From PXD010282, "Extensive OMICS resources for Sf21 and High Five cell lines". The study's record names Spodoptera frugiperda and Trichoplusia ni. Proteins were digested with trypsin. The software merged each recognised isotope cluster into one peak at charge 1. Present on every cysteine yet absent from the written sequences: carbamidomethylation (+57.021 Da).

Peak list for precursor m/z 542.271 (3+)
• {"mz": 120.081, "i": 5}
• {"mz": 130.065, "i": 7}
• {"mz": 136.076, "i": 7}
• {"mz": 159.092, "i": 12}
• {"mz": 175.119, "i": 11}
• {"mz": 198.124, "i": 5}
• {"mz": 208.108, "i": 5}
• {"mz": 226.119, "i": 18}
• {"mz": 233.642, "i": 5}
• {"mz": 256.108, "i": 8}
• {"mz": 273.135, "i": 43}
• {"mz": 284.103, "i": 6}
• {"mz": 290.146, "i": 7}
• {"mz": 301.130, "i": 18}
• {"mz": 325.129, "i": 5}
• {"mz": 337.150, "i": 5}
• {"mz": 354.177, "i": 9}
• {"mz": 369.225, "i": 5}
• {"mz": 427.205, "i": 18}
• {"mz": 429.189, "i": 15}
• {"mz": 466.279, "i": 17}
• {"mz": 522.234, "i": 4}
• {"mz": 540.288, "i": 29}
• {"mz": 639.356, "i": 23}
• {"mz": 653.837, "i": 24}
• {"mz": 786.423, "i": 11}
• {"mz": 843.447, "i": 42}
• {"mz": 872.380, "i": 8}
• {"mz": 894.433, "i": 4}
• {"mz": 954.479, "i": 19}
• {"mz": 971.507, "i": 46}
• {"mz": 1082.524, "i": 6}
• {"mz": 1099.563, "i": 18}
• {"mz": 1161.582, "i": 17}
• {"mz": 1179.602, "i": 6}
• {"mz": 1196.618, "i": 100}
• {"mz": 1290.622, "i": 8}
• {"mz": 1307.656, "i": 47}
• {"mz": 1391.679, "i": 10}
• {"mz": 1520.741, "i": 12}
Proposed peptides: {"NWQPQQGFVLHDR": "99%"}
Monoisotopic mass: 1623.7906 Da
Intensity explained: 79%
Bonds covered: 11 of 12
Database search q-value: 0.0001
Protein match: LOW QUALITY PROTEIN: patronin-like (LOC113493110, A0A7E5VEM0)
Position in protein: 1074-1086
Observed mass: 1623.791 Da
Order not shown by the fragments: N1-W2
Fragment ions: 175.119 -> y1; 290.146 -> y2; 427.205 -> y3; 540.288 -> y4; 639.356 -> y5; 786.423 -> y6; 843.447 -> y7; 971.507 -> y8; 1099.563 -> y9; 1196.618 -> y10; 301.130 -> b2; 429.189 -> b3; 954.479 -> y8-NH3; 1307.656 -> y11-NH3; 653.837 -> y11-H2O^2; 284.103 -> b2-NH3; 273.135 -> a2; 198.124 -> int. QP-CO; 226.119 -> int. QP; 354.177 -> int. QPQ; 120.081 -> immonium F; 159.092 -> immonium W